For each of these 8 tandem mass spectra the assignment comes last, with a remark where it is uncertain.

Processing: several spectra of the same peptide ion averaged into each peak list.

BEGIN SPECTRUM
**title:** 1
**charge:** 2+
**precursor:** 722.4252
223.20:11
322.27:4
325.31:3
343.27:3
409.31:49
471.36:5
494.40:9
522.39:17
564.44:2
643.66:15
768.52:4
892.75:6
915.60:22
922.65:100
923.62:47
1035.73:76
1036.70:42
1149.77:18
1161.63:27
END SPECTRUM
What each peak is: y3-H2O+ at 325.31, y3+ at 343.27, b4+ at 409.31, y5+ at 471.36, a5+ at 494.40, b5+ at 522.39, y13++ at 643.66, y8+ at 768.52, y10+ at 922.65, y10+ M+1 at 923.62, y11+ at 1035.73, y11+ M+1 at 1036.70
Possible identities:
- SAHLLGPLIAGAAPR	0.90

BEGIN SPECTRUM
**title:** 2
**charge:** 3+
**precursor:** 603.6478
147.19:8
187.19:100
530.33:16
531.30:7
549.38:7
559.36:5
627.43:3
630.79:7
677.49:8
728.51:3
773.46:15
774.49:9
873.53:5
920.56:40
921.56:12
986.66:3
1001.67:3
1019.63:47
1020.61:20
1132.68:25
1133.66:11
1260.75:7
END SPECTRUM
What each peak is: y1+ at 147.19, a2+ at 187.19, y5+ at 530.33, b5+ at 549.38, y11++ at 630.79, b6+ at 677.49, y7+ at 773.46, y8+ at 920.56, y8+ M+1 at 921.56, y9-H2O+ at 1001.67, y9+ at 1019.63, y9+ M+1 at 1020.61, y10+ at 1132.68, y10+ M+1 at 1133.66, y11+ at 1260.75
Possible identities:
- TLGNYQIVFSRPGNDK	0.99

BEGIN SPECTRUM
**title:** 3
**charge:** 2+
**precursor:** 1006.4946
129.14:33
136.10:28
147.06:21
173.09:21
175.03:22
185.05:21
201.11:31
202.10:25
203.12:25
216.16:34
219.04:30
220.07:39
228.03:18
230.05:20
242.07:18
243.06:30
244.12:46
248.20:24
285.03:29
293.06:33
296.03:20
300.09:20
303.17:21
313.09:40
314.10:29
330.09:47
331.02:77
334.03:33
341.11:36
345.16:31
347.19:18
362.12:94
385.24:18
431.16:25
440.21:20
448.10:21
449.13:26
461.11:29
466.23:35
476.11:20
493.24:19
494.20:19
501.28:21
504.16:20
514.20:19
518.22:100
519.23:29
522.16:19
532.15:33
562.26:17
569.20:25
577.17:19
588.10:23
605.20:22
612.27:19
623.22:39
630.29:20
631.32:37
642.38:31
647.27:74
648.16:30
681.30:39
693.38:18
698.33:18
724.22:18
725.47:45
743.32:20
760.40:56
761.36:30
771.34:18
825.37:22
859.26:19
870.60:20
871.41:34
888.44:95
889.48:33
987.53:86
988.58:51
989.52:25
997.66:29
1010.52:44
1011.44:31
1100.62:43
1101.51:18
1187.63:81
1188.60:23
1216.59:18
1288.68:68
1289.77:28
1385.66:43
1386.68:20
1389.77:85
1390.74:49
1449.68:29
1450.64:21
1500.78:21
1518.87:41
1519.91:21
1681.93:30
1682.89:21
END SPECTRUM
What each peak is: y1-H2O+ at 129.14, imm Y at 136.10, y1+ at 147.06, a2+ at 175.03, b2-H2O+ at 185.05, y2+ at 248.20, a3+ at 303.17, b3-H2O+ at 313.09, b3+ at 331.02, y3+ at 362.12, y4+ at 461.11, b4-H2O+ at 476.11, b4+ at 494.20, y5-NH3+ at 501.28, y5+ at 518.22, y5+ M+1 at 519.23, b5-H2O+ at 605.20, b5+ at 623.22, y6-NH3+ at 630.29, y6+ at 647.27, y6+ M+1 at 648.16, b6+ at 724.22, y7-NH3+ at 743.32, y7+ at 760.40, y7+ M+1 at 761.36, b7+ at 825.37, y8+ at 888.44, y8+ M+1 at 889.48, y9+ at 987.53, y9+ M+1 at 988.58, precursor-H2O++ at 997.66, y10+ at 1100.62, y10+ M+1 at 1101.51, y11+ at 1187.63, y11+ M+1 at 1188.60, y12+ at 1288.68, y12+ M+1 at 1289.77, y13+ at 1389.77, y13+ M+1 at 1390.74, y14-H2O+ at 1500.78, y14+ at 1518.87, y14+ M+1 at 1519.91, y15+ at 1681.93, y15+ M+1 at 1682.89
Possible identities:
- SN(+0.98)QYETTSLVQIEGVNTK	0.60
- SNQ(+0.98)YETTSLVQIEGVNTK	0.40
Too few site-determining ions to place the modification firmly.

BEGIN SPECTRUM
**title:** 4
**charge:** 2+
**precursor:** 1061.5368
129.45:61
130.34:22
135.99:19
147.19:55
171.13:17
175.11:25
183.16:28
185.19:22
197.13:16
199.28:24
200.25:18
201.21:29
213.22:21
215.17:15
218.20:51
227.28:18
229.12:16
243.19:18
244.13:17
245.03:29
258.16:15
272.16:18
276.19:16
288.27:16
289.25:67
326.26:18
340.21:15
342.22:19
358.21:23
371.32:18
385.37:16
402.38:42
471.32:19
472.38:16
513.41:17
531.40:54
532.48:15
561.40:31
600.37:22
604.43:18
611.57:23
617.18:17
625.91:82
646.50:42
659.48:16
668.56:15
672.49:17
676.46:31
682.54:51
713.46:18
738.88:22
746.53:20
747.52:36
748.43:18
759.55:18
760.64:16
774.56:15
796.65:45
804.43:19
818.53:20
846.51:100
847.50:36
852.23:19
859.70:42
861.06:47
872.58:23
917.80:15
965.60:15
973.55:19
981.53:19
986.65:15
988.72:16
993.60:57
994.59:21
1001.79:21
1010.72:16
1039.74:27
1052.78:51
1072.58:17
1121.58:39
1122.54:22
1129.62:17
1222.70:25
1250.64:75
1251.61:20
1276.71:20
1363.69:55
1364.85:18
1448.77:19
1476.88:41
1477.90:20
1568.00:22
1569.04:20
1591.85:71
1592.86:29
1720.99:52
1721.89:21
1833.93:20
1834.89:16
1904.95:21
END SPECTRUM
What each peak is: y1+ at 147.19, b2-H2O+ at 171.13, y2-NH3+ at 201.21, y2+ at 218.20, b3-H2O+ at 272.16, y3+ at 289.25, y4-NH3+ at 385.37, y4+ at 402.38, y5-H2O+ at 513.41, y5+ at 531.40, y5+ M+1 at 532.48, b5+ at 561.40, b11++ at 625.91, y6+ at 646.50, b6+ at 676.46, b12++ at 682.54, b7+ at 747.52, b7+ M+1 at 748.43, y7+ at 759.55, b14++ at 796.65, a8+ at 818.53, b8+ at 846.51, b8+ M+1 at 847.50, y15++ at 859.70, b15++ at 861.06, y8+ at 872.58, a9+ at 965.60, b18++ at 988.72, b9+ at 993.60, b9+ M+1 at 994.59, y9+ at 1001.79, precursor-H2O++ at 1052.78, b10+ at 1121.58, b10+ M+1 at 1122.54, y10+ at 1129.62, a11+ at 1222.70, b11+ at 1250.64, b11+ M+1 at 1251.61, y11+ at 1276.71, b12+ at 1363.69, b12+ M+1 at 1364.85, b13+ at 1476.88, b13+ M+1 at 1477.90, b14+ at 1591.85, b14+ M+1 at 1592.86, b15+ at 1720.99, b15+ M+1 at 1721.89, b16+ at 1833.93, b16+ M+1 at 1834.89, b17+ at 1904.95
Possible identities:
- TSTDRDAVFQELLDEIAAK	0.99

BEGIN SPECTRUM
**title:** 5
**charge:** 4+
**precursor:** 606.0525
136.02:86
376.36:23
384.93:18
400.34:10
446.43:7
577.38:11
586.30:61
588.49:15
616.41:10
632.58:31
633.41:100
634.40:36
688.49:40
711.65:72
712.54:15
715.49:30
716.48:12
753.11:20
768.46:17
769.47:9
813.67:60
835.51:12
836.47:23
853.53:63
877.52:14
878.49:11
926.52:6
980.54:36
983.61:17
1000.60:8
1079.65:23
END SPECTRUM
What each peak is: imm Y at 136.02, y3+ at 400.34, y4+ at 586.30, b5-NH3+ at 616.41, y10++ at 632.58, b5+ at 633.41, b5+ M+1 at 634.40, y12++ at 711.65, y5+ at 715.49, y5+ M+1 at 716.48, a6+ or y19-H2O+++ at 768.46, y14++ at 813.67, y6-NH3+ or b7-H2O+ at 835.51, b7-NH3+ at 836.47, b7+ at 853.53, y7+ at 980.54, b8+ at 1000.60, y8+ at 1079.65
Possible identities:
- TRFNNYGM(+15.99)ASALVQHEWRPK	0.99

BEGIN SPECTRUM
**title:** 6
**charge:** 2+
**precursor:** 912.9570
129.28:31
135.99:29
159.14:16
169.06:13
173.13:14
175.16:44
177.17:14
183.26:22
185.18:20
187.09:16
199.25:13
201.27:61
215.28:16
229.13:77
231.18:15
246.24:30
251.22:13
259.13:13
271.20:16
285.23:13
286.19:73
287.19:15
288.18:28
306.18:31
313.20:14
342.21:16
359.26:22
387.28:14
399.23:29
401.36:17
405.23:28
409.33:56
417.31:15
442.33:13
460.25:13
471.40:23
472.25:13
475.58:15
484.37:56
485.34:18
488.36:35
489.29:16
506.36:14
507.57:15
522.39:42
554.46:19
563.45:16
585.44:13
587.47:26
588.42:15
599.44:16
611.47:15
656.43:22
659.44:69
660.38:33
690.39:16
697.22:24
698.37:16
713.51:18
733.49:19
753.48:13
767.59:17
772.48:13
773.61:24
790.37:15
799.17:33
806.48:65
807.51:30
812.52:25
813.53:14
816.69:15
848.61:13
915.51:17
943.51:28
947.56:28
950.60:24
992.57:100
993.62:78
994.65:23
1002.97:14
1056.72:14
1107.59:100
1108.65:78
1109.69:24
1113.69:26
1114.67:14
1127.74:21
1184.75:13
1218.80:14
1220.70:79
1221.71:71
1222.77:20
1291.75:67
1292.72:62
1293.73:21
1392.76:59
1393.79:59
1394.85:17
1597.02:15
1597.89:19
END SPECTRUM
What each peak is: imm Y at 135.99, imm W at 159.14, y1+ at 175.16, a2+ at 201.27, b2+ at 229.13, y2+ at 246.24, b3+ at 286.19, a4+ at 405.23, y3+ at 409.33, a5+ at 506.36, y4+ at 522.39, y8++ at 554.46, y5+ at 659.44, y5+ M+1 at 660.38, a7+ at 690.39, y13++ at 799.17, y6+ at 806.48, y6+ M+1 at 807.51, y7+ at 992.57, y7+ M+1 at 993.62, y8+ at 1107.59, y8+ M+1 at 1108.65, y9+ at 1220.70, y9+ M+1 at 1221.71, y10+ at 1291.75, y10+ M+1 at 1292.72, y11+ at 1392.76, y11+ M+1 at 1393.79
Possible identities:
- VEGFTALDWFHLYAR	0.99

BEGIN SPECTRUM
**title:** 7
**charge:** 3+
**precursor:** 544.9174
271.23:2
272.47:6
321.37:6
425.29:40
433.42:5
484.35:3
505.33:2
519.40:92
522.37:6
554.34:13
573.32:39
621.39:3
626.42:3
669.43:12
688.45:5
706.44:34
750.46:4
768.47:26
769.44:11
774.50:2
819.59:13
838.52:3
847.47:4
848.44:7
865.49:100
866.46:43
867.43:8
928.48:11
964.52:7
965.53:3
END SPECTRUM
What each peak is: b4+ at 425.29, y6++ at 433.42, y4+ at 519.40, y8-H2O++ at 522.37, b5-H2O+ at 554.34, b6+ or y10++ at 669.43, y5-NH3+ at 688.45, b7-H2O+ at 750.46, b7+ at 768.47, b7+ M+1 at 769.44, y6-H2O+ at 847.47, y6-NH3+ at 848.44, y6+ at 865.49, y6+ M+1 at 866.46, b8+ at 928.48, y7+ at 964.52, y7+ M+1 at 965.53
Possible identities:
- SHAEFPVC(+57.02)WWTGR	0.90

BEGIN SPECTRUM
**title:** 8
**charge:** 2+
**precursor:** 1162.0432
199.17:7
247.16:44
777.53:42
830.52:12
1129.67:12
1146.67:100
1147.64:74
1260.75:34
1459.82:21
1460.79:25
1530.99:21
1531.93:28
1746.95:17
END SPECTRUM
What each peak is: b2+ at 247.16, y7+ at 777.53, y11-NH3+ at 1129.67, y11+ at 1146.67, y11+ M+1 at 1147.64, y14+ at 1459.82, y15+ at 1530.99
Possible identities:
- VM(+15.99)AMESQAEALGQLATDDLEGK	0.55

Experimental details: Derived from Zea mays. Fragmentation type: HCD. Fragment masses are of low resolution, good to about 0.5 m/z.